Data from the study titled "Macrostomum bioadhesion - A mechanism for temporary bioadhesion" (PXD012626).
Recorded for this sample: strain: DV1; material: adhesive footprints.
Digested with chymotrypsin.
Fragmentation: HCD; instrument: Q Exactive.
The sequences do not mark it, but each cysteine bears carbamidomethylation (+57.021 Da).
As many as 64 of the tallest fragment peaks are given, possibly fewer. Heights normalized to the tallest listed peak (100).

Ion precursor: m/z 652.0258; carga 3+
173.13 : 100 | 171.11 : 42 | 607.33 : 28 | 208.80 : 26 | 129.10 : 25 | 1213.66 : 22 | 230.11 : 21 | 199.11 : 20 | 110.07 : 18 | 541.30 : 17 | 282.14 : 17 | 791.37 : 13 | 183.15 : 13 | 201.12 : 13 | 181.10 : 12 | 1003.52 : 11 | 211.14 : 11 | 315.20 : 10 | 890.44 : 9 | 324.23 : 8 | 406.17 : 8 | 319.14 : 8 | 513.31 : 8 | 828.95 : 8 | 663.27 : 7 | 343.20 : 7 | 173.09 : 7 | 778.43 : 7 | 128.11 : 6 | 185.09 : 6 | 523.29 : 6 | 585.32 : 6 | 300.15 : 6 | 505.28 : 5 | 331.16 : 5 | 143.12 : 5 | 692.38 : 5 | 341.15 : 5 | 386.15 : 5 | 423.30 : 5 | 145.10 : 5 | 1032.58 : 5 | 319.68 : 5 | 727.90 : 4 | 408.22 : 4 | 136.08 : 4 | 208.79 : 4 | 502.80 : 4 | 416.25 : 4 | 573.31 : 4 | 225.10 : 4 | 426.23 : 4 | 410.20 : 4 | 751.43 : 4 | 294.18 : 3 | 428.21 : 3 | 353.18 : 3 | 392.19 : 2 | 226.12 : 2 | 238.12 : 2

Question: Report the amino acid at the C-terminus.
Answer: Tyrosine (Y).

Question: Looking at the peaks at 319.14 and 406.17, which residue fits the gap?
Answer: The separation is 87.03, consistent with serine (S) at residue mass 87.03.

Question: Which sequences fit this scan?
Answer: SIPTTAGLPILVKQESHY, firm

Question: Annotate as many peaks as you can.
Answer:
m/z 319.14: y2
m/z 406.17: y3
m/z 663.27: y5
m/z 791.37: y6
m/z 890.44: y7
m/z 1003.52: y8
m/z 1213.66: y10
m/z 607.33: y10²⁺
m/z 692.38: y12²⁺
m/z 727.90: y13²⁺
m/z 778.43: y14²⁺
m/z 828.95: y15²⁺
m/z 585.32: y16³⁺
m/z 201.12: b2
m/z 173.13: a2
m/z 143.12: int GL-CO
m/z 145.10: int TA-CO
m/z 171.11: int GL
m/z 173.09: int TA
m/z 181.10: int PT-H2O
m/z 183.15: int IP-CO
m/z 199.11: int PT
m/z 211.14: int IP
m/z 225.10: int SH
m/z 230.11: int TAG
m/z 282.14: int PTT-H2O
m/z 300.15: int PTT
m/z 324.23: int LPI
m/z 331.16: int TTAG
m/z 343.20: int TAGL
m/z 423.30: int PILV
m/z 428.21: int PTTAG
m/z 541.30: int PTTAGL
m/z 110.07: imm(H)
m/z 136.08: imm(Y)